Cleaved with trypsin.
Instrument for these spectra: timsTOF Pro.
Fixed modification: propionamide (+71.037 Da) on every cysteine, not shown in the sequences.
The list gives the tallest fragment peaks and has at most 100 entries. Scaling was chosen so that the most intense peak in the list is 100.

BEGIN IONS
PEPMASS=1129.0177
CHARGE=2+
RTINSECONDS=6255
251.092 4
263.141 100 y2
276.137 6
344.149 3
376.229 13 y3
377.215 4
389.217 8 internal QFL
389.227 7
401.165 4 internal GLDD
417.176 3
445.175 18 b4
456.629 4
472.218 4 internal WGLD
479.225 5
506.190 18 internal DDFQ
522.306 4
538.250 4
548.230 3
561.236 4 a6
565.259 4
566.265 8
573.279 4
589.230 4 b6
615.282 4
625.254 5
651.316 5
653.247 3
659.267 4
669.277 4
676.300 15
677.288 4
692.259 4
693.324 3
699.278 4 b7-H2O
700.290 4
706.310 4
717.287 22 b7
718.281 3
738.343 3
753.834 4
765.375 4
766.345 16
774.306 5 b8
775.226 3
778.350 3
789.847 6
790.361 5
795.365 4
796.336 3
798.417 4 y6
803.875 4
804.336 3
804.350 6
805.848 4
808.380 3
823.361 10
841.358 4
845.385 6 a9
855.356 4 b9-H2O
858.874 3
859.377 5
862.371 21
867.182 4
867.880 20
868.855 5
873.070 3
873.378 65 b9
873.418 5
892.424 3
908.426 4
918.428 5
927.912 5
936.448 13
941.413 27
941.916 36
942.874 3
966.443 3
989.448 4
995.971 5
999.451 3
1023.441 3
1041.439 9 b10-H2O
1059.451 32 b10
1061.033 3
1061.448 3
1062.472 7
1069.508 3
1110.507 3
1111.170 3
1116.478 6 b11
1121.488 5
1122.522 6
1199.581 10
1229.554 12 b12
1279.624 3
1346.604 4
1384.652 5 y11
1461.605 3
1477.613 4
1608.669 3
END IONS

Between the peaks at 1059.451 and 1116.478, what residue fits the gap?
Delta = 57.027; match: glycine (G) (residue mass 57.021).

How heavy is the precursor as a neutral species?
From (m/z − 1.00728) × 2 we get 2256.021 Da.

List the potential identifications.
{"M[+15.9949]EPAGSQGVWGLDDFQFLPF": "very likely", "MEP[+15.9949]AGSQGVWGLDDFQFLPF": "long shot"}
The fragments leave the site open.

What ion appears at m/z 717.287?
Peak m/z 717.287 -> b7: the first 7 residues (MEPAGSQ), charge 1+.

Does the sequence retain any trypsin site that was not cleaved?
It has none.

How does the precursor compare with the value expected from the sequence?
m/z (calc) = 1129.0172; error = +0.5 ppm.

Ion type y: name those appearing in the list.
y2, y3, y6 and y11.